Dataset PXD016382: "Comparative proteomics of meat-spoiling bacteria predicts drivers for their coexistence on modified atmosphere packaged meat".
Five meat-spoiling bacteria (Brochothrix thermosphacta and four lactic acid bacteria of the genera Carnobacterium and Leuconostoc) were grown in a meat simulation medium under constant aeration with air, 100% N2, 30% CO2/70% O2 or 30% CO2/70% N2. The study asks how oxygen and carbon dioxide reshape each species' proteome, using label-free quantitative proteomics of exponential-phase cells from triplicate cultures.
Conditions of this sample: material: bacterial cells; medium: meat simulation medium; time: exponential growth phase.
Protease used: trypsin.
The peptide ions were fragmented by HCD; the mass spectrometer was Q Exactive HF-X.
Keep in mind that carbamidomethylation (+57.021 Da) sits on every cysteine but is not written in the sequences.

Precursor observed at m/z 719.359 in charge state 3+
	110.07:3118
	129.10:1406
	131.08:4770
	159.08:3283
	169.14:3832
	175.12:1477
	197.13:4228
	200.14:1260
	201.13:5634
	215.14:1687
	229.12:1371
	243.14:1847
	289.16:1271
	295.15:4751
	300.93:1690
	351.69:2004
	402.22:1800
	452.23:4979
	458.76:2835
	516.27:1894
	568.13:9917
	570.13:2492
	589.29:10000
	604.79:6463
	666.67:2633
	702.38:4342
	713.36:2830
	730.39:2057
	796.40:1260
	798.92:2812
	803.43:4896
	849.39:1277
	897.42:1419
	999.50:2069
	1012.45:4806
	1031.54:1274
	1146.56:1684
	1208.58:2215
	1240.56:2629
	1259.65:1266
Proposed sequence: SATDNAHSIIDDLTIHYNR
Conf.: 99%
Close rivals: nothing close
Matched intensity: 69%; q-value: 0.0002; From protein: ATP synthase gamma chain (atpG, A0AAW9JUX2); Residues: 266-284; Order not shown by the fragments: S1-A2, T3-A6, S8-I9
Matched peaks: 110.07 immonium H, 131.08 a2, 159.08 b2, 175.12 y1, 197.13 LT-H2O internal, 201.13 SI internal, 215.14 LT internal, 229.12 ID internal, 289.16 y2, 295.15 y4(2+), 351.69 y5(2+), 402.22 y6(2+), 452.23 y3, 458.76 y7(2+), 516.27 y8(2+), 589.29 y4, 666.67 y17(3+), 702.38 y5, 713.36 precursor-H2O(3+), 730.39 y12(2+), 798.92 y13(2+), 803.43 y6, 897.42 b9, 999.50 y17(2+), 1031.54 y8, 1146.56 y9, 1240.56 b12, 1259.65 y10